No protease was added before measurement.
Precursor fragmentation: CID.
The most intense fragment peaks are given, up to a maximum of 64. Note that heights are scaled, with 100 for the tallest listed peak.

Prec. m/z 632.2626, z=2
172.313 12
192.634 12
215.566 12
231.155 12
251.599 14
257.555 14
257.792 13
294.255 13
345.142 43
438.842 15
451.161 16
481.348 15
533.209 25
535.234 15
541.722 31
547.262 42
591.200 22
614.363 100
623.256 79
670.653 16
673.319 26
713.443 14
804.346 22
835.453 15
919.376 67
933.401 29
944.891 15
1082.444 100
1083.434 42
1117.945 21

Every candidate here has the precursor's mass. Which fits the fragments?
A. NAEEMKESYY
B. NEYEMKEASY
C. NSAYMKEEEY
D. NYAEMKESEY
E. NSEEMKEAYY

E, i.e. NSEEMKEAYY. b and y ions with a match: 4 for A, 2 for B, 2 for C, 2 for D and 8 for E.

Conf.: 99%
Labelled peaks:
| m/z | ion |
|---|---|
| 345.142 | y2 |
| 673.319 | y5 |
| 804.346 | y6 |
| 933.401 | y7 |
| 591.200 | b5 |
| 919.376 | b8 |
| 1082.444 | b9 |
| 541.722 | b9²⁺ |
| 533.209 | b9-NH3²⁺ |
| 623.256 | parent-H2O²⁺ |